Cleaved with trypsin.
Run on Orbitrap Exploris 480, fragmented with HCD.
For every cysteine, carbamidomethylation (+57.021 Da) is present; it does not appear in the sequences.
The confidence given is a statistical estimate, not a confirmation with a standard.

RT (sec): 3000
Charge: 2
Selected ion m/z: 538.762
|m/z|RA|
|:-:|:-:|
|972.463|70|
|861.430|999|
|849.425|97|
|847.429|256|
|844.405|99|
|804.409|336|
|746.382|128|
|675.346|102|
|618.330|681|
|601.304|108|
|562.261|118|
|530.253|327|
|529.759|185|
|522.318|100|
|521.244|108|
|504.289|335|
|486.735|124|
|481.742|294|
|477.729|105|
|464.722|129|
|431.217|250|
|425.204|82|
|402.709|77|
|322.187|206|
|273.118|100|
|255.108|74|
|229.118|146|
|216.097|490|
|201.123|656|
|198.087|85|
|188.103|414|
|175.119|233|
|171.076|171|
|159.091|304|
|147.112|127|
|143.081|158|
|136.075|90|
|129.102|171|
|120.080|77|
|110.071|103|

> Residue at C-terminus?
R (arginine).

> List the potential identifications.
NTGWNGSGKR (confidence 0.99)

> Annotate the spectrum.
y(1)+ at 175.119, y(5)+ at 504.289, y(6)+ at 618.330, y(7)+ at 804.409, y(7)++ at 402.709, y(8)+ at 861.430, y(8)++ at 431.217, y(9)++ at 481.742, b(2)+ at 216.097, b(3)+ at 273.118, y(6)-NH3+ at 601.304, y(8)-NH3+ at 844.405, b(2)-H2O+ at 198.087, b(3)-H2O+ at 255.108, a(2)+ at 188.103, parent-H2O++ at 529.759, parent-NH3++ at 530.253, Imm-W at 159.091

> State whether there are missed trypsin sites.
Missed sites: 1, after K9.